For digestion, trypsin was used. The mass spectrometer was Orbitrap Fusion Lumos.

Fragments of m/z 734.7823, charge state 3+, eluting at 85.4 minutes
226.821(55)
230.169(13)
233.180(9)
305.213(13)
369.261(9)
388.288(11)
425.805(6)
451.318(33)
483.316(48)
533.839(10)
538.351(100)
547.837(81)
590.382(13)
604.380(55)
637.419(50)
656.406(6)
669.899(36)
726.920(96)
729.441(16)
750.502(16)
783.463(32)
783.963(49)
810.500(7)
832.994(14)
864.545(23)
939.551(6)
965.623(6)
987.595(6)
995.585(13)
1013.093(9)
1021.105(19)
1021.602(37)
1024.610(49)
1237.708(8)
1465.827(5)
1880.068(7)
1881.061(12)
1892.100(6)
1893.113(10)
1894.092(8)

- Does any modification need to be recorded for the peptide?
  Yes. Reportable: a TMTpro tag on the N-terminus, a TMTpro tag on K1 and a TMTpro tag on K11.

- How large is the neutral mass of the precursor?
  Applying (m/z − 1.00728) × 3 yields 2201.325 Da.

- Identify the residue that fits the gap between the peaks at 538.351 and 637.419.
  Taking the difference yields 99.068, in agreement with valine (V), residue mass 99.068.

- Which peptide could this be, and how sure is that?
  [TMTpro]-K[TMTpro]IDEIMNLVSK[TMTpro] (99%)

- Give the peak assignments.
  {"cleaved tag": 305.213, "b1++": 369.261, "b2++": 425.805, "y1": 451.318, "b3++": 483.316, "y2": 538.351, "b4++": 547.837, "b5++": 604.380, "y3": 637.419, "b6++": 669.899, "b7++": 726.920, "y4": 750.502, "b8++": 783.463, "b8++ isotope": 783.963, "b9++": 832.994, "y5": 864.545, "b3": 965.623, "y6": 995.585, "y8": 1237.708, "y10": 1465.827}